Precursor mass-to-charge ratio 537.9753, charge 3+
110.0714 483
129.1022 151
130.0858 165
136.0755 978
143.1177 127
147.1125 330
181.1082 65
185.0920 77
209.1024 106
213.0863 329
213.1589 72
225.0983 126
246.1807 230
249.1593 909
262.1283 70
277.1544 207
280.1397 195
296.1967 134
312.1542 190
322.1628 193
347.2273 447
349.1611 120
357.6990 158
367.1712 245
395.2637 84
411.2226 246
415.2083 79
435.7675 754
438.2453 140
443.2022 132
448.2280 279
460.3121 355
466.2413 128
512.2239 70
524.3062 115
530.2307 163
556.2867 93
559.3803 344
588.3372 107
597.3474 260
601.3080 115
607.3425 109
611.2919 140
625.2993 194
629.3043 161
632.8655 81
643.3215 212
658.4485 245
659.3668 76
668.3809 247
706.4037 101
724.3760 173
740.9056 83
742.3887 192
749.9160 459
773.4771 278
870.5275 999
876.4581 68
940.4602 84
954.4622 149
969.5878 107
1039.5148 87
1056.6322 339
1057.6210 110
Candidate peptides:
1. IYAAHSVPDVVITVK | 99%
Modified residues: none
Elemental formula: C75H122N18O21
Precursor mass error: +0.5 ppm
Share of listed intensity explained: 80%
Bond coverage: 14 of 14
Order not shown by the fragments: none
Annotation:
147.1125	y1
246.1807	y2
347.2273	y3
460.3121	y4
559.3803	y5
658.4485	y6
773.4771	y7
870.5275	y8
435.7675	y8^2
969.5878	y9
1056.6322	y10
597.3474	y11^2
632.8655	y12^2
668.3809	y13^2
749.9160	y14^2
277.1544	b2
556.2867	b5
643.3215	b6
322.1628	b6^2
742.3887	b7
954.4622	b9
129.1022	y1-H2O
130.0858	y1-NH3
588.3372	y11-H2O^2
740.9056	y14-H2O^2
724.3760	b7-H2O
411.2226	b8-H2O^2
249.1593	a2
181.1082	int(AH-CO)
185.0920	int(PD-CO)
209.1024	int(AH)
213.0863	int(PD)
213.1589	int(VI)
225.0983	int(HS)
280.1397	int(AAH)
312.1542	int(VPD)
367.1712	int(AAHS)
443.2022	int(YAAH)
524.3062	int(PDVVI)
110.0714	immonium H
136.0755	immonium Y

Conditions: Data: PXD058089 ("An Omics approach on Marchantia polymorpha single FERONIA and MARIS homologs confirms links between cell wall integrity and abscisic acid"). Source species: Marchantia polymorpha. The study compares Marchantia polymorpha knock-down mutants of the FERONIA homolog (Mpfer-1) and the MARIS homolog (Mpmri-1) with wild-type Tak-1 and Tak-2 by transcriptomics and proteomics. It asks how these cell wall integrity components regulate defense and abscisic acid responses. The sample: run type: fraction series; material: thallus with rhizoids; pooled conditions: Tak-1, Tak-2, Mpfer-1, Mpmri-1; extract: strong cation exchange fractionation; fraction: SCX fraction 7. Cleavage enzyme: trypsin. Instrument and fragmentation method: Q Exactive Plus, HCD.